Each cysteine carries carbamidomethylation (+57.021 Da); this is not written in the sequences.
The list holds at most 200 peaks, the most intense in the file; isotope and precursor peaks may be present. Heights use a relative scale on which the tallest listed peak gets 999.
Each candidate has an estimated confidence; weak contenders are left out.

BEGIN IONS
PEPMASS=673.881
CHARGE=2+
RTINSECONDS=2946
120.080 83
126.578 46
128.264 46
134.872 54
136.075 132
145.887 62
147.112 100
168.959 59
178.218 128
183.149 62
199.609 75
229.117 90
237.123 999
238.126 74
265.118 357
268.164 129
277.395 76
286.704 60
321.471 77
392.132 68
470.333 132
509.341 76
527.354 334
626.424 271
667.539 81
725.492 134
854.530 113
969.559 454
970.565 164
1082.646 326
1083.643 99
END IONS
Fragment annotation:
ion	m/z
imm. Y	136.075
y1	147.112
ID internal	229.117
a2	237.123
a2 isotope	238.126
b2	265.118
GPL internal	268.164
y4	470.333
y5	527.354
y6	626.424
y7	725.492
y8	854.530
y9	969.559
y9 isotope	970.565
y10	1082.646
y10 isotope	1083.643
Peptide candidates: {"TYIDEVVGPLLK": "99%"}
Explained intensity: 79%; Bonds covered: 8 of 11; Protein's organism: Flavobacterium johnsoniae; Measured neutral mass: 1345.747 Da; Order not shown by the fragments: T1-Y2, P9-L11

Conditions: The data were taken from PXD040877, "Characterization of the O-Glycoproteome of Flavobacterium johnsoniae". The specimen is from Flavobacterium johnsoniae UW101. Sample details: strain: UW101; extract: SDS-PAGE gel bands, trypsin digest. The peptides result from digestion with trypsin. Measured on Orbitrap Fusion Lumos.